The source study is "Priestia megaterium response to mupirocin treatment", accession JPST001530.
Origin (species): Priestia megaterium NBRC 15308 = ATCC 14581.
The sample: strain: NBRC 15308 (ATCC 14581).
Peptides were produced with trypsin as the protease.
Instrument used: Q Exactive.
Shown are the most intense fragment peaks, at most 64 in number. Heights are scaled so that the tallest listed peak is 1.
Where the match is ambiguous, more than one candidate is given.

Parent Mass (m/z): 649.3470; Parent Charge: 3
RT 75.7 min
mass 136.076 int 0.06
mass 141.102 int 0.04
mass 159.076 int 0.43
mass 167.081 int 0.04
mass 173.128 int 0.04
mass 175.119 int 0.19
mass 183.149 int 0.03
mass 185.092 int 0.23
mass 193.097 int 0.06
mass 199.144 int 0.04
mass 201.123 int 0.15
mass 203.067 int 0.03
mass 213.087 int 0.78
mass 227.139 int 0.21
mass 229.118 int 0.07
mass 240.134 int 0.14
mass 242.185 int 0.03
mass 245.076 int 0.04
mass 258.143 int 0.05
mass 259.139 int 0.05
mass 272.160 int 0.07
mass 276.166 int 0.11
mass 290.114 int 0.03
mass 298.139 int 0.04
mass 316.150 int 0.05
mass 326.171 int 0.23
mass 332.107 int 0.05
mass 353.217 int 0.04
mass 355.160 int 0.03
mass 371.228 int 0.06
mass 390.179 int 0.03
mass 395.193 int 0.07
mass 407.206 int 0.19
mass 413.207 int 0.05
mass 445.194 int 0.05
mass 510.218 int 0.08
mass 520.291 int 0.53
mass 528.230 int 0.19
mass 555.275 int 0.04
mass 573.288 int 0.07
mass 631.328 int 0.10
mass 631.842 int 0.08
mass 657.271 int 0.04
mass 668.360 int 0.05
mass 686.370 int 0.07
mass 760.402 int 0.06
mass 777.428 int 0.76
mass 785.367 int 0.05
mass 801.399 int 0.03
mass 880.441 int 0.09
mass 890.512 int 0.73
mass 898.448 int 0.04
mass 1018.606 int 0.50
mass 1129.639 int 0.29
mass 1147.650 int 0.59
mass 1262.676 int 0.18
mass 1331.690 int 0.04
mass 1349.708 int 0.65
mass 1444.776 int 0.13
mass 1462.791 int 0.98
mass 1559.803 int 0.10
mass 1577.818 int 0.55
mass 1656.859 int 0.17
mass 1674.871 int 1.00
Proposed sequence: SALPDLSDEKLKELMTR
Confidence: almost certain
Elemental formula: C83H144N22O29S | Monoisotopic mass: 1945.0190 Da | Precursor error: +0.1 ppm | Intensity explained: 90% | Cleavages seen: 14 of 16 | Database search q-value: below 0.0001 | Protein's organism: Priestia megaterium | Observed mass: 1945.019 Da | Order not fixed by the main ion series: S1-A2, K12-E13
Ion assignments:
ion	m/z
b2	159.076
internal-LS-CO	173.128
y1	175.119
internal-PD-CO	185.092
internal-LS	201.123
internal-SD	203.067
internal-PD	213.087
internal-DL	229.118
internal-EK-H2O	240.134
internal-KL	242.185
internal-DE	245.076
internal-EK	258.143
y2-NH3	259.139
b3	272.160
y2	276.166
internal-DLS-H2O	298.139
internal-DLS	316.150
internal-LPD	326.171
internal-SDE	332.107
internal-EKL-H2O	353.217
internal-EKL	371.228
y3-NH3	390.179
y3	407.206
internal-LSDE	445.194
y4	520.291
internal-PDLSD	528.230
y5-H2O	631.328
y10 2+	631.842
internal-PDLSDE	657.271
y6-NH3	760.402
y6	777.428
y7	890.512
y8	1018.606
y9-H2O	1129.639
y9	1147.650
y10	1262.676
y11-H2O	1331.690
y11	1349.708
y12-H2O	1444.776
y12	1462.791
y13-H2O	1559.803
y13	1577.818
y14-H2O	1656.859
y14	1674.871